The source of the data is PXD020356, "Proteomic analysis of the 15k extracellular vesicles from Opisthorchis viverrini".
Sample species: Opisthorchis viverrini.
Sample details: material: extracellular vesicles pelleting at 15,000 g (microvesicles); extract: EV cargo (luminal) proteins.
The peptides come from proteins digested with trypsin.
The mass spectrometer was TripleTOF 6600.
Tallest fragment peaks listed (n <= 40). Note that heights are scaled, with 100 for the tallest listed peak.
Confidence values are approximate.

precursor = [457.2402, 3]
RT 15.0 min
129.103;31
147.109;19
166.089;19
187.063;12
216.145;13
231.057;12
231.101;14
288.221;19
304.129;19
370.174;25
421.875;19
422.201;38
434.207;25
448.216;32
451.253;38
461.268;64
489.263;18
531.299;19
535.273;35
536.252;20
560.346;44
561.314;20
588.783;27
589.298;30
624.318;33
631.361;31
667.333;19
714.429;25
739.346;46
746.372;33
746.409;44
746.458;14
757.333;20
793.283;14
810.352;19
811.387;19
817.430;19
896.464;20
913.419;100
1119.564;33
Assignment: IHNSTADAVNLSK
Certainty: near certain, 99%
Also possible: nothing close
Modifications: none
Elemental formula: C57H96N18O21
Theoretical neutral mass: 1368.6997 Da
Error: -0.7 ppm
Share of listed intensity explained: 38%
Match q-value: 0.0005
Source protein: Ras family protein (X801_10883, A0A1S8WFZ7)
Species: Opisthorchis viverrini
Precursor neutral mass: 1368.699 Da
Residues whose order the peaks leave open: I1-H2, N3-T5, N10-K13
Fragment ions: y4 at 461.27, y5 +V at 560.35, y7 +DA at 746.41, y8 +A at 817.43, y11 +NST at 1119.56, b6 at 624.32, b7 +D at 739.35, b7(2+) at 370.17, y1-18 at 129.10, b4-18 at 434.21, b5-18 at 535.27, b5-17 at 536.25